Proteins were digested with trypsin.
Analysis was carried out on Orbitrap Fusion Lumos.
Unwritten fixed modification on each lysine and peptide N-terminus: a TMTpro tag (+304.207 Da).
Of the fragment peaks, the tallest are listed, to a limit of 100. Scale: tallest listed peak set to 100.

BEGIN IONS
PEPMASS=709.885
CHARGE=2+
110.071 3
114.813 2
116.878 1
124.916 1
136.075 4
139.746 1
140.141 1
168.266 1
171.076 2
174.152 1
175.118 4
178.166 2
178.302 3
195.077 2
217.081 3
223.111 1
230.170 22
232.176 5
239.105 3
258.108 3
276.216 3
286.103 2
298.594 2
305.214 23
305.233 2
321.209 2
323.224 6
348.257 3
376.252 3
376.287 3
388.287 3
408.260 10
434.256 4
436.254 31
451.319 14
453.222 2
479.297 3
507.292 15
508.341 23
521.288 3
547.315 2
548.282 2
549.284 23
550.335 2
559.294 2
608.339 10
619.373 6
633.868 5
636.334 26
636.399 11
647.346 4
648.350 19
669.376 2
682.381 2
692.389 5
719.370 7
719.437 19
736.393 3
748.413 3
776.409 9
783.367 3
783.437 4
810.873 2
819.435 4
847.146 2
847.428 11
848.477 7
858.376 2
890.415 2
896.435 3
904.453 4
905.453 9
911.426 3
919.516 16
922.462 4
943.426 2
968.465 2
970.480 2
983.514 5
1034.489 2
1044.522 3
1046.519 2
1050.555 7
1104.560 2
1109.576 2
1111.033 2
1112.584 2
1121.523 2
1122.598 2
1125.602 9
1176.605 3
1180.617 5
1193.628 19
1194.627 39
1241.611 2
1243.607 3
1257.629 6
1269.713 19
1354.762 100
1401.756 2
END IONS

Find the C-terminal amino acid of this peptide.
K (lysine).

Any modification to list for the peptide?
Yes, modified as follows: oxidation on M4.

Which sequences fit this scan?
MAEM(ox)QGK
Estimated confidence: near certain, 99%

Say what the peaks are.
intact tag 305.214, a1 408.260, b1 436.254, y1 451.319, a2 479.297, b2 507.292, y2 508.341, a3 608.339, y3-NH3 619.373, b3 636.334, y3 636.399, b4-CH4SO 719.370, y4-CH4SO 719.437, b4 783.367, y4 783.437, b5-CH4SO 847.428, y5-CH4SO 848.477, b6-CH4SO 904.453, b5 911.426, y6-CH4SO 919.516, y6 983.514

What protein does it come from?
SUN domain-containing protein 2 (Sun2, Q8BJS4), residues 510 to 516; it is shared, with other genes numbering 1.

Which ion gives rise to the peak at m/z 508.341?
m/z 508.341: y2, the last 2 residues (GK), charge 1+.